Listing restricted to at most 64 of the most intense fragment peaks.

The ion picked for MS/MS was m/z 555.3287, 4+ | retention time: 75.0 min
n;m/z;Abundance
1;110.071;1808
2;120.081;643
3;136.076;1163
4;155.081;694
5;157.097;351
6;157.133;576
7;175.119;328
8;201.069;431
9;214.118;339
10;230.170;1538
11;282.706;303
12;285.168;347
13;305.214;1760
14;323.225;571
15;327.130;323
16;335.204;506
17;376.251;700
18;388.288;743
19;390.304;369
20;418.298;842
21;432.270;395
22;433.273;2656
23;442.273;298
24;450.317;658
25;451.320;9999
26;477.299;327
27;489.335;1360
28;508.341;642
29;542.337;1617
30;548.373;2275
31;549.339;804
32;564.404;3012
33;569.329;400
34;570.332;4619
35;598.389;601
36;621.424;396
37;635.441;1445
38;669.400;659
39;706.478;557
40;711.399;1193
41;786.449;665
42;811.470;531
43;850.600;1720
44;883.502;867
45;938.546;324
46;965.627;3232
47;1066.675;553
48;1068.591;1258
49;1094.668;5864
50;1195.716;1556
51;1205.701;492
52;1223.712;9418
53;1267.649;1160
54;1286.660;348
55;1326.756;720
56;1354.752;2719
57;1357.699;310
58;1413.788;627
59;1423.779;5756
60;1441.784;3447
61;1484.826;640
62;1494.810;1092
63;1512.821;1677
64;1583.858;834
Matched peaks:
451.32 → y1
1223.71 → b5
1094.67 → b4
1423.78 → b7-H2O
1441.78 → b7
965.63 → b3
564.40 → y2
1354.75 → b6
305.21 → tag ion
850.60 → b2
1512.82 → b8
1195.72 → a5
635.44 → y3
1494.81 → b8-H2O
418.30 → b1
1583.86 → b9
1326.76 → a6
1484.83 → a8
1413.79 → a7
706.48 → y4
1066.68 → a4
1205.70 → b5-H2O
390.30 → a1
214.12 → internal AAA
282.71 → y2++
Best hit: [+304.2071]-LK[+304.2071]DEEMSAAAIK[+304.2071] - 0.99
PTMs: a TMTpro tag on the N-terminus, a TMTpro tag on K2 and a TMTpro tag on K12
Elemental formula: C79[13C]21H171N17[15N]6O29S
Monoisotopic mass: 2217.2860 Da
Mass error: -0.2 ppm
Bonds covered: 11 of 11
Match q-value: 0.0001
Taxon: Mus musculus

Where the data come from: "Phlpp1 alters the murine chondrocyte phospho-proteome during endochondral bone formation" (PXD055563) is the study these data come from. Species: Mus musculus. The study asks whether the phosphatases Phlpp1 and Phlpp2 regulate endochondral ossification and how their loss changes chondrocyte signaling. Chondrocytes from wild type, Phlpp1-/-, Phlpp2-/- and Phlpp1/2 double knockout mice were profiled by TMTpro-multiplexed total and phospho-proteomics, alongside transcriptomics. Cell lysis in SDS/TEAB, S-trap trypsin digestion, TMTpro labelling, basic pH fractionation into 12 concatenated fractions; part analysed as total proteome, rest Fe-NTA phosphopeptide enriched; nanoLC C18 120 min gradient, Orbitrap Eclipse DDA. The enzyme used for digestion was trypsin.